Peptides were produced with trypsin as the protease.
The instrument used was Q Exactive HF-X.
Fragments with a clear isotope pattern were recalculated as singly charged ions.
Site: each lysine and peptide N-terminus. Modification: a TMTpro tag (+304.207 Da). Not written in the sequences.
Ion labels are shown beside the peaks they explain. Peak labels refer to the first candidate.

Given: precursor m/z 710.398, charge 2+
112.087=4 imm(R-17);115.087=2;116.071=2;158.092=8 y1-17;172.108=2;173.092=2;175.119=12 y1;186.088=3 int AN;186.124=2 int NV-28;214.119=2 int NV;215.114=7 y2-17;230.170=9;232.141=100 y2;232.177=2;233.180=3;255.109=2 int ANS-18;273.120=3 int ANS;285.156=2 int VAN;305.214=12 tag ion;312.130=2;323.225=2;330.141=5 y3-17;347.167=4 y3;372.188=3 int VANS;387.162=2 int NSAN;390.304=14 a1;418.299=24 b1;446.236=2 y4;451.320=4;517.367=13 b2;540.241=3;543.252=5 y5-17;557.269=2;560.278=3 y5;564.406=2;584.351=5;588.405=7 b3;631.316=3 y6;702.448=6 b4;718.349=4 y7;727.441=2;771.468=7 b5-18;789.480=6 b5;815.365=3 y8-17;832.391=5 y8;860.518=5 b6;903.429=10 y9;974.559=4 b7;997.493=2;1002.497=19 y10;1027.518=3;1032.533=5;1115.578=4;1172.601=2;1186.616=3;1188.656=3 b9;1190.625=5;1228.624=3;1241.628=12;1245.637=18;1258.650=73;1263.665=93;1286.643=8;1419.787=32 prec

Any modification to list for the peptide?
Yes, it carries deamidation on N9.

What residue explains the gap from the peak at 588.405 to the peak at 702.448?
Here the gap is 114.043, a match for asparagine (N) with its residue mass of 114.043.

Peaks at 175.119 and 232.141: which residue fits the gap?
A gap of 57.022 fits glycine (G), residue mass 57.021.

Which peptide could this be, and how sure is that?
IVANSANVN[Deamidated]GR - confident

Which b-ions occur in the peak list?
b1, b2, b3, b4, b5, b6, b7 and b9.

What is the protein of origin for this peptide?
von Willebrand factor A domain-containing protein 8 (VWA8, A3KMH1), residues 877 to 887.

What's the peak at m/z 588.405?
The m/z 588.405 peak is b3, meaning the first 3 residues (IVA), charge 1+.

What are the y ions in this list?
y1, y2, y3, y4, y5, y6, y7, y8, y9 and y10.